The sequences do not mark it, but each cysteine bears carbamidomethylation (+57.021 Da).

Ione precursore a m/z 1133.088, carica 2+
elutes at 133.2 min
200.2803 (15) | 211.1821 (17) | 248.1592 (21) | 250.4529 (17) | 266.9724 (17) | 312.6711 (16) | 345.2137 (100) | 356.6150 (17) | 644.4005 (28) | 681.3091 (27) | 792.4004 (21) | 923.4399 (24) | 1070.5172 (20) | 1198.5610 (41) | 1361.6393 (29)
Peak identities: 248.1592: y(2); 345.2137: y(3); 644.4005: y(6); 681.3091: b(11) 2+; 792.4004: b(7); 923.4399: b(8); 1070.5172: b(9); 1198.5610: b(10); 1361.6393: b(11)
Call: IAIDHNQMFQYFITVVPTK, 0.90
Modified residues: none; Elemental formula: C106H161N25O28S; Bonds covered: 8 of 18; Protein match: Endoplasmic reticulum-Golgi intermediate compartment protein 2 (ERGIC2, Q96RQ1); Measured neutral mass: 2264.161 Da; Stretches of unproven order: I1-Q7, F12-I13, T14-V16, T18-K19

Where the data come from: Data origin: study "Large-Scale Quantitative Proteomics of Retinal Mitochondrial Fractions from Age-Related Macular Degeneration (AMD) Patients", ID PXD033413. The sample originates from Homo sapiens. Proteolysis: trypsin. The mass spectrometer was Orbitrap Fusion Lumos.